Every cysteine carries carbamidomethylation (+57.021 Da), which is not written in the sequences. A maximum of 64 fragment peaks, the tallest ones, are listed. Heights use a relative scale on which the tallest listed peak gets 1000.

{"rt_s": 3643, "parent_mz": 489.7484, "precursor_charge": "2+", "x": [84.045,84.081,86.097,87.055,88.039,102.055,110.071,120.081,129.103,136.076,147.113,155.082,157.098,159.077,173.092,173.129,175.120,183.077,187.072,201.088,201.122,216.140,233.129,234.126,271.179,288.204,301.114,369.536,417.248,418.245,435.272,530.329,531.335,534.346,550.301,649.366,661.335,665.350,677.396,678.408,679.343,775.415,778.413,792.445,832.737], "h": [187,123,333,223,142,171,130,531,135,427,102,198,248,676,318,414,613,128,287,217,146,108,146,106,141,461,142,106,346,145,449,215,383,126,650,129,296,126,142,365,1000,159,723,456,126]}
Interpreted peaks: y1 = 175.120; y2 = 288.204; y3 = 435.272; y4 = 550.301; y5 = 679.343; y6 = 778.413; b2 = 201.088; y2-NH3 = 271.179; y3-NH3 = 418.245; y5-H2O = 661.335; b2-H2O = 183.077; a1 = 102.055; a2 = 173.092; immonium E-H2O = 84.045; immonium L/I = 86.097; immonium D = 88.039; immonium F = 120.081
Top hit: EAVEDFLR
Estimated confidence: 99%
Other candidates: -
Share of listed intensity explained: 51% | Bond coverage: 6 of 7

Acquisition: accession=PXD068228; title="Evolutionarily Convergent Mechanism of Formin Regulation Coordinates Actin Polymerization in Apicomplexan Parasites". Species sampled: Toxoplasma gondii ME49. The peptides come from proteins digested with trypsin. Instrument for these spectra: Orbitrap Eclipse.